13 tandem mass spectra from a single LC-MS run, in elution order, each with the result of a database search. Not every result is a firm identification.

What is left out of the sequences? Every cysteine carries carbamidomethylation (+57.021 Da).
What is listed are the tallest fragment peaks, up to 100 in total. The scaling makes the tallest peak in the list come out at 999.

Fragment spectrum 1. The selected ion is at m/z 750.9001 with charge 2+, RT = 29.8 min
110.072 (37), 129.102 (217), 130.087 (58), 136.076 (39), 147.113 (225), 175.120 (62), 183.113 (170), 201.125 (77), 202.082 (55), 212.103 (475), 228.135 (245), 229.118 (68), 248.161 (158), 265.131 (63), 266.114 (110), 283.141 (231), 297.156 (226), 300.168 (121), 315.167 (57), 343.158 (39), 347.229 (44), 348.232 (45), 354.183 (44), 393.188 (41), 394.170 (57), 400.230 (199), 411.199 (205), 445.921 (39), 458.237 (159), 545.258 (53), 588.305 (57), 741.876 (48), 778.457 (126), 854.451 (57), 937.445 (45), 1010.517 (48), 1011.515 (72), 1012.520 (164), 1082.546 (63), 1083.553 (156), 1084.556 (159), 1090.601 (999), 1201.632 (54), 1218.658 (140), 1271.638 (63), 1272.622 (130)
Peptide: NPAQPQSPAPIPQR 90%
Order taken from the database: N1-P2, P5-S7, P8-I11, P12-Q13
Fragment ions: y10 (1090.601) | b2 (212.103) | b3 (283.141) | internal-PAQ (297.156) | b4 (411.199) | y3 (400.230) | b11-H2O iso1 (1084.556) | b11-H2O (1083.553) | y11 (1218.658) | y7 (778.457) | b3-NH3 (266.114) | b3-H2O (265.131) | y1 (175.120) | b4-NH3 (394.170) | y11-NH3 (1201.632) | b4-H2O (393.188)

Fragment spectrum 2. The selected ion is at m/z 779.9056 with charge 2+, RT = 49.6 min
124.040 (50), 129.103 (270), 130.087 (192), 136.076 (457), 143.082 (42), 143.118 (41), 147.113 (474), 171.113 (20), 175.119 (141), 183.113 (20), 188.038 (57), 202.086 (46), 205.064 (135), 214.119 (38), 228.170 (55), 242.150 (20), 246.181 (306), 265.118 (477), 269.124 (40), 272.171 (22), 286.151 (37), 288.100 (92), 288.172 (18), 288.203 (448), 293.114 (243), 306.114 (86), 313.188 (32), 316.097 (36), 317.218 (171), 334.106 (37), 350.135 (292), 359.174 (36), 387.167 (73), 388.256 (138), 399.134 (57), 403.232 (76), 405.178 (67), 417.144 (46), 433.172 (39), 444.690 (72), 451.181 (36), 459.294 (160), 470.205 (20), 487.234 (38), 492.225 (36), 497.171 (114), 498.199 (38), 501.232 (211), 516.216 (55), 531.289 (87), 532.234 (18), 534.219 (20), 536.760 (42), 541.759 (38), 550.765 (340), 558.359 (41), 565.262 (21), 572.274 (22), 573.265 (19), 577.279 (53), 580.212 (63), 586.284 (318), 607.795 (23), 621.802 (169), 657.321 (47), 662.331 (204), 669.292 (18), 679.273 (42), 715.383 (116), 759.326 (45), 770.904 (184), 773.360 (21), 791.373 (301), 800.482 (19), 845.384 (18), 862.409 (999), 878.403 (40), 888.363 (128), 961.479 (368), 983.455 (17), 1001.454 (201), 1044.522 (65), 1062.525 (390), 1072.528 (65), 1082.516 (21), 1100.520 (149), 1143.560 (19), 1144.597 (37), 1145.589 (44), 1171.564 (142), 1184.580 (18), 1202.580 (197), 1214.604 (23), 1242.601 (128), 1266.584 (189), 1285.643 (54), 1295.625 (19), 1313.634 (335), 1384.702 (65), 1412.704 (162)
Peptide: ERESAGEELVAAAVK 99%
Order taken from the database: E3-A5, G6-E7
Fragment ions: y1 (147.113) | b10^2 (550.765) | b13 (1313.634) | b11^2 (586.284) | y2 (246.181) | y1-H2O (129.103) | b9^2 (501.232) | b9 (1001.454) | y1-NH3 (130.087) | parent-H2O^2 (770.904) | y3 (317.218) | b12^2 (621.802) | b14 (1412.704) | y5 (459.294) | b10 (1100.520) | b11 (1171.564) | y4 (388.256) | b12 (1242.601) | b8 (888.363) | y14^2 (715.383) | b8^2 (444.690) | a14 (1384.702) | a10 (1072.528) | y2-H2O (228.170) | a13 (1285.643) | b11-H2O^2 (577.279) | b13^2 (657.321) | b7 (759.326) | y6 (558.359) | b2-NH3 (269.124) | internal-AAA (214.119) | b10-H2O^2 (541.759) | b2 (286.151) | b9-H2O^2 (492.225) | internal-VAAA (313.188) | a12 (1214.604) | b10-H2O (1082.516) | internal-VAA (242.150) | b5 (573.265) | b13-H2O (1295.625) | a11 (1143.560) | y8 (800.482)
Probable second peptide in the scan: YEGM[Oxidation]TVAEMQDLR (2+), giving y1 (175.119) | y2 (288.203) | b2 (293.114) | b3 (350.135) | y3 (403.232) | b4 (497.171) | y4 (531.289) | y5 (662.331) | y6 (791.373) | y7 (862.409) | y8 (961.479) | y9 (1062.525) | y11 (1266.584)

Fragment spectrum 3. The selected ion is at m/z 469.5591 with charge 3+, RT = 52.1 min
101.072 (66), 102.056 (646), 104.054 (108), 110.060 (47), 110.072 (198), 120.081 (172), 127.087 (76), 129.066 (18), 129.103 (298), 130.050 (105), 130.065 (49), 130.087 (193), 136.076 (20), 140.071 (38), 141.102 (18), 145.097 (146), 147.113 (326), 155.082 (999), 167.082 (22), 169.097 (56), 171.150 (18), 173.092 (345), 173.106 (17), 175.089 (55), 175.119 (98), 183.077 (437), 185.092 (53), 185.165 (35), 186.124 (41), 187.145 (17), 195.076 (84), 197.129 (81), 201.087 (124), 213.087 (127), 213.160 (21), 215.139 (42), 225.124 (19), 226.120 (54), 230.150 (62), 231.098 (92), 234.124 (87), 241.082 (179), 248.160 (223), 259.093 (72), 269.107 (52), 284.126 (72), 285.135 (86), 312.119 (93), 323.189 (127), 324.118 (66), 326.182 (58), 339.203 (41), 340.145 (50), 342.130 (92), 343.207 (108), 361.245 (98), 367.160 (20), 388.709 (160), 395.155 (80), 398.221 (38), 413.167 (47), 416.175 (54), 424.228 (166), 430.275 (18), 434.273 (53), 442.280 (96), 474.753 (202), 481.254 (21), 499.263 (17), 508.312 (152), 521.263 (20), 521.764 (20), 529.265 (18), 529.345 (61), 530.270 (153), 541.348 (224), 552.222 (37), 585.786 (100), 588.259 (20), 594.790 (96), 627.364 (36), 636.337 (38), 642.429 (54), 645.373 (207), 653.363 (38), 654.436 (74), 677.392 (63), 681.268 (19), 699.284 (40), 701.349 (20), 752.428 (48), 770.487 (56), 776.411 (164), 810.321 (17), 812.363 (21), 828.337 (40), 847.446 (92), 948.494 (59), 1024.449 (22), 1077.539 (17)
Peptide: EAEETAMHFLTK 99%
Order taken from the database: E1-A2
Fragment ions: a1 (102.056) | b2-H2O (183.077) | a2 (173.092) | y1 (147.113) | y1-H2O (129.103) | y2 (248.160) | y5 (645.373) | y8^2 (474.753) | H immonium (110.072) | y1-NH3 (130.087) | internal-EE-H2O (241.082) | F immonium (120.081) | y7^2 (424.228) | y6 (776.411) | y6^2 (388.709) | y9-H2O^2 (530.270) | y4 (508.312) | internal-ET-H2O (213.087) | y5^2 (323.189) | b2 (201.087) | M immonium (104.054) | y3 (361.245) | y10-H2O^2 (594.790) | b3-H2O (312.119) | internal-ET (231.098) | y7 (847.446) | internal-HF (285.135) | internal-LT-H2O (197.129) | internal-EE (259.093) | y2-H2O (230.150) | y8 (948.494) | internal-MHF (416.175) | internal-MH (269.107) | internal-AMH (340.145) | internal-LT (215.139) | internal-HFL (398.221) | y5-H2O (627.364) | internal-HFLT (499.263) | y9 (1077.539) | internal-LT-CO (187.145)
Probable second peptide in the scan: LKEPANVLVVPAR (3+), giving y1 (175.119) | y3 (343.207) | y4 (442.280) | y5 (541.348) | b6 (653.363) | b7 (752.428)

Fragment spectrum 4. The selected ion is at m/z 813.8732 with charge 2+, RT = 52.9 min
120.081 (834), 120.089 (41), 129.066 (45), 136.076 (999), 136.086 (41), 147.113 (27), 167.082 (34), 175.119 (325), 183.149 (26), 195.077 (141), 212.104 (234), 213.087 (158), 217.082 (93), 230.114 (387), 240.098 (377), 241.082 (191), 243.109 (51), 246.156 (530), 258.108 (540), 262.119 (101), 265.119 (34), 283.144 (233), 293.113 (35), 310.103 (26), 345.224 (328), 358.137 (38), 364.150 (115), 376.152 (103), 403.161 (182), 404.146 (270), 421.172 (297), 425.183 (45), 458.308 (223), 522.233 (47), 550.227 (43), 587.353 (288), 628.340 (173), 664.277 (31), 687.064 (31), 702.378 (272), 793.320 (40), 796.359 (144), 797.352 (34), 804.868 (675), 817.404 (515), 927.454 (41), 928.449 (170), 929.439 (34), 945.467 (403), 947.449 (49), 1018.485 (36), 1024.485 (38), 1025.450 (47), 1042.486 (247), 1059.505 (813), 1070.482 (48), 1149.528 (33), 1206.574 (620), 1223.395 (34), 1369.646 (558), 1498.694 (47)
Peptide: QEYFNQDDELVAR 99%
Order taken from the database: none
Fragment ions: Y immonium (136.076) | F immonium (120.081) | y9 (1059.505) | parent-H2O^2 (804.868) | y10 (1206.574) | y11 (1369.646) | b2 (258.108) | y2 (246.156) | y7 (817.404) | y8 (945.467) | a2 (230.114) | b2-H2O (240.098) | y3 (345.224) | y1 (175.119) | b3 (421.172) | y5 (587.353) | y6 (702.378) | b3-NH3 (404.146) | y9-NH3 (1042.486) | y4 (458.308) | b2-NH3 (241.082) | b3-H2O (403.161) | internal-FN (262.119) | internal-NQ (243.109) | y12 (1498.694) | internal-YFN (425.183) | b4-H2O (550.227) | y8-H2O (927.454) | b6-NH3 (793.320) | internal-NQD (358.137) | internal-EY (293.113) | internal-EY-CO (265.119) | b5-H2O (664.277)

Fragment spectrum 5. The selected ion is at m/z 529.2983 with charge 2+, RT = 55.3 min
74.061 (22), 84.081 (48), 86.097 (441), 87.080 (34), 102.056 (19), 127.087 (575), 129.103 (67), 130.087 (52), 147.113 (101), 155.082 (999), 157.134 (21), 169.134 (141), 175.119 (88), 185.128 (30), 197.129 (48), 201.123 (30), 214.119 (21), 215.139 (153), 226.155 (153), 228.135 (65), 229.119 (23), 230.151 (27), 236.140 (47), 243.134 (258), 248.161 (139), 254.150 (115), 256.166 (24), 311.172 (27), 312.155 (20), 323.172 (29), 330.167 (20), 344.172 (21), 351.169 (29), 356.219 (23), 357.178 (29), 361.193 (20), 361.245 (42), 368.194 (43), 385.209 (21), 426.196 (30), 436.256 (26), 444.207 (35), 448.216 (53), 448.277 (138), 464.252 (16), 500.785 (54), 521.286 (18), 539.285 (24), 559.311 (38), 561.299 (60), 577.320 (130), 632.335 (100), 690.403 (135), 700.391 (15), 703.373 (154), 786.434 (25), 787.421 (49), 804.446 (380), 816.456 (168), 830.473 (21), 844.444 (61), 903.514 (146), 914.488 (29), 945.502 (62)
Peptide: GPVNLESLTK 99%
Order taken from the database: none
Fragment ions: b2 (155.082) | a2 (127.087) | L/I immonium (86.097) | y7 (804.446) | internal-LE (243.134) | internal-LT (215.139) | a3 (226.155) | y8 (903.514) | internal-PV-CO (169.134) | y2 (248.161) | y4 (448.277) | y6 (690.403) | y5 (577.320) | b3 (254.150) | y1 (147.113) | y1-H2O (129.103) | internal-NL (228.135) | y9^2 (500.785) | y1-NH3 (130.087) | y7-NH3 (787.421) | internal-PV (197.129) | K-NH3 immonium (84.081) | b3-H2O (236.140) | b4 (368.194) | y3 (361.245) | y5-H2O (559.311) | internal-NLES (444.207) | internal-SL (201.123) | internal-NLE (357.178) | b4-NH3 (351.169) | y2-H2O (230.151) | internal-PVN (311.172) | y7-H2O (786.434) | T immonium (74.061) | internal-VN (214.119) | internal-LES (330.167) | internal-LES-H2O (312.155) | E immonium (102.056) | b5-NH3 (464.252)

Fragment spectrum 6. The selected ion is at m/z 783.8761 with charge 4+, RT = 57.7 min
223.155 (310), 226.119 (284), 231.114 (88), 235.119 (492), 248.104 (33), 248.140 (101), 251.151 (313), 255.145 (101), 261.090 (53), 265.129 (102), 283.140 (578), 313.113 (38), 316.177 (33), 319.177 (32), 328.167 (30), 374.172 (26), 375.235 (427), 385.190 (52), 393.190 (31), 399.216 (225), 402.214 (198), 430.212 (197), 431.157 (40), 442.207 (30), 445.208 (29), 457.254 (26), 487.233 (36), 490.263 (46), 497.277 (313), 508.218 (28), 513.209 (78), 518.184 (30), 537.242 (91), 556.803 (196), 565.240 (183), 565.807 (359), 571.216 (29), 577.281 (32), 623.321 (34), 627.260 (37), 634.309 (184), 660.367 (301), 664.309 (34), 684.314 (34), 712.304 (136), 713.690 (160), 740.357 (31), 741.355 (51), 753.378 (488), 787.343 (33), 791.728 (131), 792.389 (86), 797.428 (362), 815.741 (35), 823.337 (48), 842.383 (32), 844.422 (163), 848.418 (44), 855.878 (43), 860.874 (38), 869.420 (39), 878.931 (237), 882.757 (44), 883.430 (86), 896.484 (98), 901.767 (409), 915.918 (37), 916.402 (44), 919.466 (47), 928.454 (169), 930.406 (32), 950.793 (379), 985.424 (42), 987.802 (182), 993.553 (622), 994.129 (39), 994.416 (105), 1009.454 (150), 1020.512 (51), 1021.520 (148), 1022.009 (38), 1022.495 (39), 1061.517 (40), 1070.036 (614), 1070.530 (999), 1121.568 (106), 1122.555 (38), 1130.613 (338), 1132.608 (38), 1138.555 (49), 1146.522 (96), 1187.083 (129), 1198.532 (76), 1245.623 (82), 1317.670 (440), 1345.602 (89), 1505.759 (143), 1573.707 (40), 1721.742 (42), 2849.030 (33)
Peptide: GPQFGDSAPHPWVGGHPYDHPVHGIDISR 99%
Order taken from the database: G1-Q3, S7-A8, G14-H16, P17-Y18, G24-I25, I27-R29
Fragment ions: y19^2 iso1 (1070.530) | y9 (993.553) | y19^2 (1070.036) | b3 (283.140) | internal-PH (235.119) | y13^2 (753.378) | y3 (375.235) | y25^3 (901.767) | y26^3 (950.793) | y7 (797.428) | y10^2 (565.807) | y10 (1130.613) | y9^2 (497.277) | y6 (660.367) | internal-PQ (226.119) | y16^2 (878.931) | y7^2 (399.216) | a4 (402.214) | b4 (430.212) | y10-H2O^2 (556.803) | internal-PWVGGH (634.309) | y17^2 (928.454) | y23^3 (844.422) | y19^3 (713.690) | y18^2 (1021.520) | y13 (1505.759) | y21^3 (791.728) | y21^2 (1187.083) | b3-H2O (265.129) | a3 (255.145) | y8 (896.484) | b11-H2O^2 (537.242) | y11 (1245.623) | internal-HPYD (513.209) | y20^2 (1138.555) | y17-H2O^2 (919.466) | y4 (490.263) | y24^3 (882.757) | y19-NH3^2 (1061.517) | b5 (487.233) | y11^2 (623.321) | internal-SAPH (393.190)
Probable second peptide in the scan: EMLATTAALSGQGMGK (2+), giving b2 (261.090) | b3 (374.172) | y6 (577.281) | y7 (664.309) | y11 (1020.512) | y12 (1121.568)

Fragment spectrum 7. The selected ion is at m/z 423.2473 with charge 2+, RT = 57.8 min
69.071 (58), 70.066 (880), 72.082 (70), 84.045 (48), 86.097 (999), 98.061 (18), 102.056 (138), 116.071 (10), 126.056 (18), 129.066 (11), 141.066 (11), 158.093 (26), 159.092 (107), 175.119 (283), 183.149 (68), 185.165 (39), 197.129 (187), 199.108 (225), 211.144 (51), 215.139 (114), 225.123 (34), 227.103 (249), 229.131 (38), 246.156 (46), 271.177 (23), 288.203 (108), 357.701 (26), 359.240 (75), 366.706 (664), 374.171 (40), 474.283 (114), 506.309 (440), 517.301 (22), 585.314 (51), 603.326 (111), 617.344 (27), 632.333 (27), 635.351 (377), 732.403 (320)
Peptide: IPEFLAR 65%; else IPEFIAR 35%
Mass alone cannot separate the I and L versions.
Fragment ions (first sequence): L/I immonium (86.097) | P immonium (70.066) | y6^2 (366.706) | y4 (506.309) | y5 (635.351) | y6 (732.403) | y1 (175.119) | internal-PE (227.103) | internal-PE-CO (199.108) | E immonium (102.056) | y3 (359.240) | a2 (183.149) | b2 (211.144) | E-H2O immonium (84.045) | y2 (246.156) | internal-PEF (374.171) | y2-NH3 (229.131) | y5-H2O (617.344) | y1-NH3 (158.093) | y6-H2O^2 (357.701)

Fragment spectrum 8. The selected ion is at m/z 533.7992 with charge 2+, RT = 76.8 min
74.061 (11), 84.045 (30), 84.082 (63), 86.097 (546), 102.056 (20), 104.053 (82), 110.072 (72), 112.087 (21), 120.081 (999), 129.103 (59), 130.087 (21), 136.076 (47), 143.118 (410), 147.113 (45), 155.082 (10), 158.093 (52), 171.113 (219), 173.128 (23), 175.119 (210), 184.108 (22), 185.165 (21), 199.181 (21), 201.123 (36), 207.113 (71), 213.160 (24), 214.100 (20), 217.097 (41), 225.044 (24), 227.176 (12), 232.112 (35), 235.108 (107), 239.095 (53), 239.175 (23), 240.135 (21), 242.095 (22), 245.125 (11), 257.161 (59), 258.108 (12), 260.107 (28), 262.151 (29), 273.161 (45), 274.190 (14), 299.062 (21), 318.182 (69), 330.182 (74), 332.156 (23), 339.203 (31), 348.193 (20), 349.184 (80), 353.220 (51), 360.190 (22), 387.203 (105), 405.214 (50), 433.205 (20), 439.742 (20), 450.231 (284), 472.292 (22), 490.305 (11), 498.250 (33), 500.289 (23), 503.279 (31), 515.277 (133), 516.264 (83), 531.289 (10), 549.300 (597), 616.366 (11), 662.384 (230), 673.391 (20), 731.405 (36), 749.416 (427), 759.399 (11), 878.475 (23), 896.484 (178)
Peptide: GLFSIVTSSR 99%
Order taken from the database: G1-L2
Fragment ions: F immonium (120.081) | y5 (549.300) | L/I immonium (86.097) | y7 (749.416) | a2 (143.118) | y4 (450.231) | y6 (662.384) | b2 (171.113) | y1 (175.119) | y8 (896.484) | internal-FS (235.108) | b4-H2O (387.203) | y3 (349.184) | internal-LFS-H2O (330.182) | internal-FS-CO (207.113) | b3 (318.182) | y1-NH3 (158.093) | b4 (405.214) | internal-FS-H2O (217.097) | y7-H2O (731.405) | internal-SI (201.123) | y2 (262.151) | internal-IV (213.160) | internal-SI-CO (173.128) | b5-H2O (500.289) | y8-H2O (878.475) | y3-NH3 (332.156) | internal-IV-CO (185.165) | R-NH3 immonium (112.087) | y8-H2O^2 (439.742) | internal-LFS (348.193) | y4-NH3 (433.205) | y2-NH3 (245.125) | T immonium (74.061) | y5-H2O (531.289)

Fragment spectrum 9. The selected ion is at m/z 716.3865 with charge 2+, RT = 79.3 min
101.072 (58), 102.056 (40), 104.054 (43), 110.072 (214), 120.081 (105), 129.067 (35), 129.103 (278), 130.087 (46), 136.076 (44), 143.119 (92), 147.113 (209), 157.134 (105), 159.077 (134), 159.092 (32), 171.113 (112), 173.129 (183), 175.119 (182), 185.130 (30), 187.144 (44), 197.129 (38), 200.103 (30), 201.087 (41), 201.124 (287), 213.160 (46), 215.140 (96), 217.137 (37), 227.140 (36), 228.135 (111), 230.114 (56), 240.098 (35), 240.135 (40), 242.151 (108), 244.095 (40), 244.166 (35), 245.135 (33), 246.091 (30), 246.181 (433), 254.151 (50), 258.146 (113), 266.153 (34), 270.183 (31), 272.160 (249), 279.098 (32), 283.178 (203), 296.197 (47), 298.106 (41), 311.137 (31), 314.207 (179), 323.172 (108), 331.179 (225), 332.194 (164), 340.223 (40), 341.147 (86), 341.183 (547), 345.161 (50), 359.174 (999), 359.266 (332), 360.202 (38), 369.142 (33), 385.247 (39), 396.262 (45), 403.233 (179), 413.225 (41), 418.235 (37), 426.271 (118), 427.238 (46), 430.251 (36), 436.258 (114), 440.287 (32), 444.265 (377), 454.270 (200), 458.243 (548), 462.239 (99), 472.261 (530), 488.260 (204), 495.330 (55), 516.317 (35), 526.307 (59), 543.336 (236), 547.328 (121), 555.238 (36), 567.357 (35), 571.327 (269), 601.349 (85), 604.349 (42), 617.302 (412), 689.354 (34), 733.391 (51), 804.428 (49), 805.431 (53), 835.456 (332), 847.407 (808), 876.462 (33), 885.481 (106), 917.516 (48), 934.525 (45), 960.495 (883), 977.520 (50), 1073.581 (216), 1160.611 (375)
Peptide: TGISILMVEQNAR 99%
Order taken from the database: T1-G2, M7-V8, N11-A12
Fragment ions: y8 (960.495) | y7 (847.407) | b4-H2O (341.183) | y5 (617.302) | y10 (1160.611) | b3 (272.160) | y9 (1073.581) | y4 (488.260) | b5-H2O (454.270) | y1 (175.119) | internal-ISI (314.207) | b2 (159.077) | internal-GIS (258.146) | Q immonium (101.072) | b3-H2O (254.151) | internal-ISI-H2O (296.197) | M immonium (104.054) | E immonium (102.056) | internal-GIS-H2O (240.135) | y3 (360.202) | a3 (244.166) | b6-H2O (567.357)

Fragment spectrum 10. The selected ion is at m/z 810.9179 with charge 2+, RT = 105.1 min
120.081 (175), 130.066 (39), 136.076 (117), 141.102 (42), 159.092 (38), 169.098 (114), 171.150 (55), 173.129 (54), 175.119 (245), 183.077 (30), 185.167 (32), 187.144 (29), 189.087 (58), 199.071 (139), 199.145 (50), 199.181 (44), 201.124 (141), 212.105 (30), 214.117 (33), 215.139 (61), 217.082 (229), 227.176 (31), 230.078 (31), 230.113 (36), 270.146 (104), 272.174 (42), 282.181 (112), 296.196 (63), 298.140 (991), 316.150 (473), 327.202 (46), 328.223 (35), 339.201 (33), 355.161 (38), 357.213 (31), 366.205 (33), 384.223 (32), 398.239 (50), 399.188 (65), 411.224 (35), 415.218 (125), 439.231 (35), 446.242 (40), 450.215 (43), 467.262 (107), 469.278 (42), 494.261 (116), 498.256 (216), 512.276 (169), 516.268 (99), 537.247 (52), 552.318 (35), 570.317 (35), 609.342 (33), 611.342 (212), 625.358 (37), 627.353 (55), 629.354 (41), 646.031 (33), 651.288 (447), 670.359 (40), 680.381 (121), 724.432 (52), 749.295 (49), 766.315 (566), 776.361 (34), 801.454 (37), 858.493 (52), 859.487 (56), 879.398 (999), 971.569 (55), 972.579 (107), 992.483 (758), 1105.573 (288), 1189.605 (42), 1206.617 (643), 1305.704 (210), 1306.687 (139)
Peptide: DTVVTLLLDNSGSMR 65%; else DTVVTLLIDNSGSMR 35%
Mass alone cannot separate the I and L versions.
Fragment ions (first sequence): y8 (879.398) | b3-H2O (298.140) | y9 (992.483) | y11 (1206.617) | y7 (766.315) | b3 (316.150) | y6 (651.288) | y10 (1105.573) | y1 (175.119) | b2 (217.082) | b5-H2O (498.256) | b6-H2O (611.342) | internal-TV (201.124) | b2-H2O (199.071) | b4 (415.218) | b5 (516.268) | internal-TL (215.139) | a2 (189.087) | internal-VV-CO (171.150) | internal-TV-CO (173.129) | b7-H2O (724.432) | y5 (537.247) | internal-VV (199.145) | y7-NH3 (749.295) | internal-LL-CO (199.181) | y4 (450.215) | y11-NH3 (1189.605) | b6 (629.354) | internal-TLL (328.223) | internal-LL (227.176) | internal-DN (230.078) | internal-TL-CO (187.144)

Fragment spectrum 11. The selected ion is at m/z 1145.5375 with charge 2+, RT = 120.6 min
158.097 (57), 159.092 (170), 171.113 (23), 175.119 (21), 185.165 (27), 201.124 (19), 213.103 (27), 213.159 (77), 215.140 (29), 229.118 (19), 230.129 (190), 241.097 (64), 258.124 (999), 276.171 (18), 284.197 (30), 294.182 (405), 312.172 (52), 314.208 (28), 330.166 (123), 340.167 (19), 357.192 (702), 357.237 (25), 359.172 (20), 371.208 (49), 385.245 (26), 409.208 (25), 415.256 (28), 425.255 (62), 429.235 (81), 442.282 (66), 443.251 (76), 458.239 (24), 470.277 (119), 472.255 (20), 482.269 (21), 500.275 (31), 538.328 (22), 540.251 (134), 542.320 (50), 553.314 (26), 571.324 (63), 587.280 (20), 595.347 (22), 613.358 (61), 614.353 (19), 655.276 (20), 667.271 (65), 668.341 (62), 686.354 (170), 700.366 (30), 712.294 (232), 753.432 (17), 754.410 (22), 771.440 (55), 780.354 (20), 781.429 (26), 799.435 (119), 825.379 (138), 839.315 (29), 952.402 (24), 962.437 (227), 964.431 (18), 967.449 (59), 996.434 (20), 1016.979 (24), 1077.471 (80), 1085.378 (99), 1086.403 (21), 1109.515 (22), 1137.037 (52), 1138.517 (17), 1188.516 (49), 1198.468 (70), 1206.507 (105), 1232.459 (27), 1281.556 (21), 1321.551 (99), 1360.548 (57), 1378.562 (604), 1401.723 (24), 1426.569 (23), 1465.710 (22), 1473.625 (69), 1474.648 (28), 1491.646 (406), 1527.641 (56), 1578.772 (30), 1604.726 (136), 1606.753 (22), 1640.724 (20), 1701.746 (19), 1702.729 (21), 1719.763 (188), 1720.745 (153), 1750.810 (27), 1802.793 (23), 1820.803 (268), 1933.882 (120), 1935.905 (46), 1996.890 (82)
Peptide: WAVLTDILGDEDHLGDMDFK 99%
Order taken from the database: W1-A2, F19-K20
Fragment ions: b2 (258.124) | b3 (357.192) | y12 (1378.562) | y13 (1491.646) | y2 (294.182) | y16 (1820.803) | y6 (712.294) | y8 (962.437) | a2 (230.129) | y15 (1719.763) | b6 (686.354) | W immonium (159.092) | y7 (825.379) | y14 (1604.726) | y4 (540.251) | internal-LTD (330.166) | y17 (1933.882) | b7 (799.435) | b4 (470.277) | y10 (1206.507) | y11 (1321.551) | b18 (1996.890) | internal-VLTD (429.235) | y9 (1077.471) | internal-VL (213.159) | internal-LTDI (443.251) | y13-H2O (1473.625) | a4 (442.282) | b5 (571.324) | b6-H2O (668.341) | y17^2 (967.449) | y12-H2O (1360.548) | a7 (771.440) | parent-NH3^2 (1137.037) | y10-H2O (1188.516) | b14 (1578.772) | internal-AVL (284.197) | internal-LT (215.140) | internal-VLT (314.208) | b16 (1750.810) | internal-VL-CO (185.165) | internal-AVLT (385.245) | b5-H2O (553.314) | b7-H2O (781.429) | y3 (409.208) | y18^2 (1016.979) | y16-H2O (1802.793) | internal-AV (171.113) | b13 (1465.710) | y15-NH3 (1702.729) | y5 (655.276) | y15-H2O (1701.746) | internal-DI (229.118) | internal-DI-CO (201.124) | y2-H2O (276.171)

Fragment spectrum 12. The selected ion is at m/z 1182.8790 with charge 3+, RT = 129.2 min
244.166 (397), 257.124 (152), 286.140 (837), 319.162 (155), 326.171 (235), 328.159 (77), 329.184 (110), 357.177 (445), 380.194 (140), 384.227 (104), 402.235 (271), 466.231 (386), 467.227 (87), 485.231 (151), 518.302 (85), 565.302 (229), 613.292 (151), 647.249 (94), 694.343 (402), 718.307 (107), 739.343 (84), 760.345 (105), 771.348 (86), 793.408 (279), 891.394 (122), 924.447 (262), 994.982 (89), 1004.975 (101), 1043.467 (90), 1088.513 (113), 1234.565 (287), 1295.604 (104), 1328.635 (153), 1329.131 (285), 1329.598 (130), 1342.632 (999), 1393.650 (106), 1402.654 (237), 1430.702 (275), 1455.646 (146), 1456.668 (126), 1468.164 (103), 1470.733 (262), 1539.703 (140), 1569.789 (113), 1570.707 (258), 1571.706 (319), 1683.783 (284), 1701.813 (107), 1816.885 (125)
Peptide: GDIAQQMFWYTAFTADMVKPGTPVMNEDGTPK 90%
Order taken from the database: G1-I3, M7-F8, W9-M17, P20-V24, N26-D28, G29-T30, P31-K32
Fragment ions: y13 (1342.632) | b3 (286.140) | b4 (357.177) | y2 (244.166) | b24^2 iso1 (1329.131) | y16-NH3 (1683.783) | y4 (402.235) | y14 (1470.733) | b24^2 (1328.635) | internal-QQ (257.124) | b5 (485.231) | b6 (613.292) | b8 (891.394) | y15 (1569.789) | a4 (329.184) | y25-NH3^2 (1393.650) | y7 (760.345) | y4-H2O (384.227) | b5-H2O (467.227)

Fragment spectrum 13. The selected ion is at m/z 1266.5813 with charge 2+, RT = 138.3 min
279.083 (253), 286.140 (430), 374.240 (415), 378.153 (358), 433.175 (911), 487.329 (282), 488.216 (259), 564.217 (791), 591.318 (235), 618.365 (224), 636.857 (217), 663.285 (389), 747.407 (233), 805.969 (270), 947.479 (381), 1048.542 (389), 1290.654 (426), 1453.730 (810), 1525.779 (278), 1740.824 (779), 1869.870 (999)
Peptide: DAVM[Oxidation]MVESEAYELTEAEMLGAVK 95%
Order taken from the database: D1-V3, S8-A10, E12-L13, E15-A16, G20-K23
Fragment ions: y17 (1869.870) | b4 (433.175) | y13 (1453.730) | b5 (564.217) | y16 (1740.824) | b3 (286.140) | y12 (1290.654) | y4 (374.240) | b6 (663.285) | y10 (1048.542) | y9 (947.479) | internal-VM[Oxidation]M (378.153) | y5 (487.329) | internal-M[Oxidation]M (279.083) | y7 (747.407) | y6 (618.365)

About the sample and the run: Sample organism: Paracoccus denitrificans PD1222. Sample details: strain: PD1222; material: cells; time: mid-exponential phase; extract: SDS lysate, tryptic peptides (SP3). Digested with trypsin. Tandem mass spectra were obtained on Q Exactive.